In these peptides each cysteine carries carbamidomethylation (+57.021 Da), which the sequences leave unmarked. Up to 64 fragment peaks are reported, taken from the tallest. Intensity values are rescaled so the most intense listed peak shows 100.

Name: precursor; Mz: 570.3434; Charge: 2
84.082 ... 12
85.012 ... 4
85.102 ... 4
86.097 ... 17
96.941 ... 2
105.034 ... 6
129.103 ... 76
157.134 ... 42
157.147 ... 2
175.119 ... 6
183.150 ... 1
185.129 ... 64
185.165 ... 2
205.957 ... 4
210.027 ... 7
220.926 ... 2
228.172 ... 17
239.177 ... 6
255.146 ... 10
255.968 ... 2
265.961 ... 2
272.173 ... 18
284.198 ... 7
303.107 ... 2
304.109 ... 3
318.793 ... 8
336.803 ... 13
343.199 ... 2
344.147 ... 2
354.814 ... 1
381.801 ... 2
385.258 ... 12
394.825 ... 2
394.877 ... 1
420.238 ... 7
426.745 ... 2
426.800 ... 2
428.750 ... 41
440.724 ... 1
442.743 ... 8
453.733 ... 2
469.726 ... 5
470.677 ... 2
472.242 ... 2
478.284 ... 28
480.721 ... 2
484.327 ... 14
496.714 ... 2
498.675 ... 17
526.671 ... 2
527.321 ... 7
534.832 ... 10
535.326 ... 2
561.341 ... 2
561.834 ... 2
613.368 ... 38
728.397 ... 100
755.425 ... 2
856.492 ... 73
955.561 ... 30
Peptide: ALVKDEVIPR (very high)
Formula: C51H90N14O15 | Precursor error: +1.1 ppm | Precursor neutral mass: 1138.672 Da
Matched peaks: y1 = 175.119, y2 = 272.173, y3 = 385.258, y4 = 484.327, y5 = 613.368, y6 = 728.397, y7 = 856.492, y7^2 = 428.750, y8 = 955.561, y8^2 = 478.284, y9^2 = 534.832, b2 = 185.129, b3 = 284.198, b5 = 527.321, y2-17 = 255.146, y7-17^2 = 420.238, a2 = 157.134, parent-18^2 = 561.341, parent-17^2 = 561.834, int(VK) = 228.172, int(VKD) = 343.199, int(DEV) = 344.147, int(VKDE) = 472.242, imm(K-17) = 84.082, imm(L/I) = 86.097

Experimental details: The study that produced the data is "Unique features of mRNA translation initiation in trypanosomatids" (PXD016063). The study's record names Leishmania tarentolae and Trypanosoma cruzi strain CL Brener. Proteolysis: trypsin. The instrument was Q Exactive.